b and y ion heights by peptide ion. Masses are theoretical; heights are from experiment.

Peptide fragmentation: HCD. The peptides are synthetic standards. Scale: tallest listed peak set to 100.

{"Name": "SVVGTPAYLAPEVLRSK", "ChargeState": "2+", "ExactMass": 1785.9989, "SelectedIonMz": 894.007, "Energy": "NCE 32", "peak_list": [[147.113,2,"y(1)"],[187.108,34,"b(2)"],[286.176,13,"b(3)"],[343.198,11,"b(4)"],[390.246,4,"y(3)"],[444.245,12,"b(5)"],[503.330,5,"y(4)"],[588.343,4,"y(10)^2"],[602.398,5,"y(5)"],[612.335,2,"b(7)"],[672.388,36,"y(12)^2"],[722.912,7,"y(13)^2"],[751.422,5,"y(14)^2"],[800.956,7,"y(15)^2"],[828.494,79,"y(7)"],[899.531,58,"y(8)"],[1012.615,31,"y(9)"],[1175.678,22,"y(10)"],[1246.715,8,"y(11)"],[1343.768,100,"y(12)"],[1444.816,2,"y(13)"],[1501.837,9,"y(14)"]]}

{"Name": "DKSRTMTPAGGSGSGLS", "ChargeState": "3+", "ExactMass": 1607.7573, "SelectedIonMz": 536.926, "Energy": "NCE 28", "peak_list": [[106.050,24,"y(1)"],[219.134,4,"y(2)"],[410.703,2,"b(7)^2"],[494.748,3,"b(9)^2"],[523.258,3,"b(10)^2"],[551.769,6,"b(11)^2"],[595.285,5,"b(12)^2"],[623.796,9,"b(13)^2"],[667.312,9,"b(14)^2"],[695.823,100,"b(15)^2"],[719.350,2,"b(6)"],[752.365,21,"b(16)^2"],[820.398,6,"b(7)"],[988.488,1,"b(9)"],[1045.510,1,"b(10)"]]}

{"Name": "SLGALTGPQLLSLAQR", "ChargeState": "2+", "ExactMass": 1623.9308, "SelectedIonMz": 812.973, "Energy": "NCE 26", "peak_list": [[175.119,5,"y(1)"],[201.123,5,"b(2)"],[258.145,16,"b(3)"],[303.178,7,"y(2)"],[329.182,33,"b(4)"],[374.215,13,"y(3)"],[442.266,17,"b(5)"],[487.299,6,"y(4)"],[513.309,8,"y(9)^2"],[541.819,4,"y(10)^2"],[543.314,11,"b(6)"],[574.331,29,"y(5)"],[592.343,13,"y(11)^2"],[600.335,8,"b(7)"],[648.885,13,"y(12)^2"],[684.404,2,"y(13)^2"],[687.415,20,"y(6)"],[712.915,9,"y(14)^2"],[800.499,9,"y(7)"],[825.446,2,"b(9)"],[928.557,2,"y(8)"],[938.531,5,"b(10)"],[1025.610,59,"y(9)"],[1051.615,4,"b(11)"],[1082.632,100,"y(10)"],[1138.647,1,"b(12)"],[1183.679,83,"y(11)"],[1296.763,16,"y(12)"],[1424.822,4,"y(14)"]]}

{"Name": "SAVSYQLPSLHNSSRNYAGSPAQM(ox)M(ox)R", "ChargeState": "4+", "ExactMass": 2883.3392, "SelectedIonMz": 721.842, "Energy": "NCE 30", "peak_list": [[159.076,56,"b(2)"],[175.119,3,"y(1)"],[258.145,29,"b(3)"],[345.177,12,"b(4)"],[383.173,12,"y(6)^2"],[508.240,2,"b(5)"],[597.248,4,"y(4)"],[613.606,5,"y(16)^3"],[636.299,3,"b(6)"],[651.300,4,"y(17)^3"],[668.285,3,"y(5)"],[680.311,2,"y(18)^3"],[707.322,6,"y(12)^2"],[712.662,56,"y(19)^3"],[749.383,2,"b(7)"],[750.357,33,"y(20)^3"],[765.338,12,"y(6)"],[793.043,11,"y(21)^3"],[794.354,5,"y(14)^2"],[847.397,23,"y(22)^3"],[851.375,13,"y(15)^2"],[852.370,5,"y(7)"],[855.071,18,"b(24)^3"],[876.408,48,"y(23)^3"],[909.431,14,"y(24)^3"],[919.905,15,"y(16)^2"],[976.447,4,"y(17)^2"],[980.429,3,"y(9)"],[1019.963,6,"y(18)^2"],[1060.511,8,"b(20)^2"],[1068.489,100,"y(19)^2"],[1125.031,13,"y(20)^2"],[1189.060,4,"y(21)^2"]]}

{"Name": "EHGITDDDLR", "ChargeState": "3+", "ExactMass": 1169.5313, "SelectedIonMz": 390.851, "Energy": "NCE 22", "peak_list": [[175.119,32,"y(1)"],[259.632,12,"y(4)^2"],[267.109,18,"b(2)"],[269.635,9,"b(5)^2"],[288.203,100,"y(2)"],[317.146,22,"y(5)^2"],[324.130,32,"b(3)"],[327.148,8,"b(6)^2"],[367.669,9,"y(6)^2"],[384.662,6,"b(7)^2"],[403.230,65,"y(3)"],[437.214,56,"b(4)"],[452.722,19,"y(8)^2"],[518.257,84,"y(4)"],[521.252,29,"y(9)^2"],[538.262,20,"b(5)"],[633.284,70,"y(5)"],[653.289,16,"b(6)"],[734.332,4,"y(6)"],[768.316,4,"b(7)"]]}

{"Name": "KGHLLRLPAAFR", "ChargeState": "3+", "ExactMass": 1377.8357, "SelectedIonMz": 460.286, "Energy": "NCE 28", "peak_list": [[175.119,10,"y(1)"],[186.124,4,"b(2)"],[281.161,4,"y(5)^2"],[322.187,1,"y(2)"],[323.183,3,"b(3)"],[353.230,5,"b(6)^2"],[393.224,2,"y(3)"],[409.772,3,"b(7)^2"],[415.753,3,"y(7)^2"],[436.267,2,"b(4)"],[464.262,4,"y(4)"],[472.295,16,"y(8)^2"],[528.837,34,"y(9)^2"],[529.335,19,"b(10)^2"],[561.314,11,"y(5)"],[597.367,28,"y(10)^2"],[602.869,3,"b(11)^2"],[625.878,100,"y(11)^2"],[674.398,3,"y(6)"]]}

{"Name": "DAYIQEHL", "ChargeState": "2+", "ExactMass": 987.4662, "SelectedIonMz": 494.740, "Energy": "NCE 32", "peak_list": [[132.102,9,"y(1)"],[187.071,41,"b(2)"],[269.161,96,"y(2)"],[350.135,30,"b(3)"],[398.203,33,"y(3)"],[401.708,6,"y(6)^2"],[526.262,76,"y(4)"],[639.346,100,"y(5)"],[802.409,56,"y(6)"]]}

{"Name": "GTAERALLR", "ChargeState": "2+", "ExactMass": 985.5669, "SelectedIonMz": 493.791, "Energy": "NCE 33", "peak_list": [[159.076,19,"b(2)"],[175.119,100,"y(1)"],[288.203,11,"y(2)"],[314.716,42,"y(5)^2"],[350.193,2,"b(7)^2"],[359.156,2,"b(4)"],[379.238,2,"y(6)^2"],[401.287,10,"y(3)"],[414.756,6,"y(7)^2"],[465.280,3,"y(8)^2"],[515.257,11,"b(5)"],[586.294,8,"b(6)"],[699.378,31,"b(7)"],[812.462,57,"b(8)"],[828.505,1,"y(7)"]]}

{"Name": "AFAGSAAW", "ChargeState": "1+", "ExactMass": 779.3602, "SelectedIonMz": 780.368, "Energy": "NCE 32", "peak_list": [[205.097,68,"y(1)"],[219.113,95,"b(2)"],[276.134,100,"y(2)"],[290.150,62,"b(3)"],[347.171,30,"y(3)"],[434.203,43,"y(4)"],[505.241,60,"b(6)"],[562.262,9,"y(6)"],[576.278,20,"b(7)"]]}

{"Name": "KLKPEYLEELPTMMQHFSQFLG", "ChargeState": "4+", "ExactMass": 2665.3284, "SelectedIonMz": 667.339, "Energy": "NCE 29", "peak_list": [[189.123,38,"y(2)"],[242.186,5,"b(2)"],[336.192,4,"y(3)"],[370.281,6,"b(3)"],[501.287,8,"b(8)^2"],[551.282,4,"y(5)"],[565.808,52,"b(9)^2"],[622.350,100,"b(10)^2"],[657.002,4,"b(16)^3"],[670.877,6,"b(11)^2"],[706.025,7,"b(17)^3"],[721.401,13,"b(12)^2"],[735.036,17,"b(18)^3"],[777.722,13,"b(19)^3"],[786.921,11,"b(13)^2"],[826.745,7,"b(20)^3"],[852.441,4,"b(14)^2"],[872.524,6,"b(7)"],[985.000,4,"b(16)^2"],[1001.567,6,"b(8)"],[1058.534,5,"b(17)^2"],[1102.050,17,"b(18)^2"],[1130.609,13,"b(9)"],[1166.079,53,"b(19)^2"],[1243.693,23,"b(10)"]]}

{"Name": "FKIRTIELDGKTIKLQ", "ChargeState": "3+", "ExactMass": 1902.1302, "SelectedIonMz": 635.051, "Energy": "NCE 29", "peak_list": [[147.076,91,"y(1)"],[260.160,36,"y(2)"],[276.171,9,"b(2)"],[365.745,9,"y(6)^2"],[388.255,27,"y(3)"],[394.255,73,"y(7)^2"],[444.769,18,"b(7)^2"],[451.769,18,"y(8)^2"],[501.340,27,"y(4)"],[508.311,27,"y(9)^2"],[558.824,27,"b(9)^2"],[602.387,73,"y(5)"],[629.374,100,"y(11)^2"],[651.382,27,"b(11)^2"],[701.906,18,"b(12)^2"],[758.448,18,"b(13)^2"],[787.504,18,"y(7)"],[814.491,27,"y(14)^2"],[822.496,18,"b(14)^2"],[879.038,45,"b(15)^2"],[888.530,36,"b(7)"],[902.531,18,"y(8)"],[1001.614,9,"b(8)"],[1116.641,55,"b(9)"],[1173.663,9,"b(10)"]]}

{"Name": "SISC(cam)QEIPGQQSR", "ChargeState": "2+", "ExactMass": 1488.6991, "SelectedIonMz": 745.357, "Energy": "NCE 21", "peak_list": [[201.123,2,"b(2)"],[262.151,2,"y(2)"],[390.210,3,"y(3)"],[575.290,3,"y(5)"],[576.245,2,"b(5)"],[601.783,5,"y(10)^2"],[645.299,12,"y(11)^2"],[672.342,100,"y(6)"],[705.287,10,"b(6)"],[785.426,10,"y(7)"],[818.371,19,"b(7)"],[914.469,6,"y(8)"],[1042.528,3,"y(9)"],[1100.504,1,"b(10)"],[1289.590,2,"y(11)"]]}

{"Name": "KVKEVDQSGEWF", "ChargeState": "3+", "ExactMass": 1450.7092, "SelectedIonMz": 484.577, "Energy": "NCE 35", "peak_list": [[166.086,100,"y(1)"],[228.171,4,"b(2)"],[350.205,2,"b(6)^2"],[352.166,3,"y(2)"],[356.266,2,"b(3)"],[486.261,2,"b(9)^2"],[550.783,4,"b(10)^2"],[584.377,2,"b(5)"],[699.404,3,"b(6)"],[827.462,2,"b(7)"],[914.494,1,"b(8)"],[971.516,2,"b(9)"],[1100.558,4,"b(10)"]]}

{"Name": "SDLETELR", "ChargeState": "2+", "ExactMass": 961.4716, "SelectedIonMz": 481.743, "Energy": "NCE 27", "peak_list": [[175.119,7,"y(1)"],[203.066,40,"b(2)"],[288.203,19,"y(2)"],[316.150,20,"b(3)"],[380.714,14,"y(6)^2"],[417.246,13,"y(3)"],[445.193,6,"b(4)"],[518.293,100,"y(4)"],[647.336,92,"y(5)"],[760.420,52,"y(6)"],[875.447,5,"y(7)"]]}